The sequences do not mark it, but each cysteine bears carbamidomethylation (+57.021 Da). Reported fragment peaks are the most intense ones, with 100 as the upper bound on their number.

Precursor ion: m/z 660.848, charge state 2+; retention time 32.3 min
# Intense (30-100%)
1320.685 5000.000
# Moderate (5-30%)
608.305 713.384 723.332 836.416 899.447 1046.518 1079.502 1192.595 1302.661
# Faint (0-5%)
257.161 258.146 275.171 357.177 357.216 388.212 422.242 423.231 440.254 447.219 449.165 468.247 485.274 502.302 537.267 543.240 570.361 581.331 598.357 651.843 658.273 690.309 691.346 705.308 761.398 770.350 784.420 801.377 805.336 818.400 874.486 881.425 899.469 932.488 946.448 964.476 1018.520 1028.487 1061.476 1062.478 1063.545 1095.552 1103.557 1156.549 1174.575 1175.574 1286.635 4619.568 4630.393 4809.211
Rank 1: KLDQIDADFQK
Assignment confidence: almost certain
Calculated monoisotopic mass: 1319.6721 Da; Bonds covered: 10 of 10; Measured neutral mass: 1319.681 Da; Residues the ladder does not order: none
Ions assigned:
y2	275.171
y3	422.242
y4	537.267
y5	608.305
y6	723.332
y7	836.416
y8	964.476
y9	1079.502
y10	1192.595
b3	357.216
b4	485.274
b5	598.357
b6	713.384
b7	784.420
b8	899.447
b9	1046.518
b10	1174.575
y2-H2O	257.161
y2-NH3	258.146
y7-H2O	818.400
y9-NH3	1062.478
b4-NH3	468.247
b5-NH3	581.331
a5	570.361
a9	1018.520
p-H2O++	651.843
p	1320.685
int(LDQ)	357.177
int(DADF)	449.165

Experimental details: Sample: Adineta vaga. The sample: material: whole animal soluble protein extract. Proteins were proteolysed with trypsin. Measured on timsTOF Pro.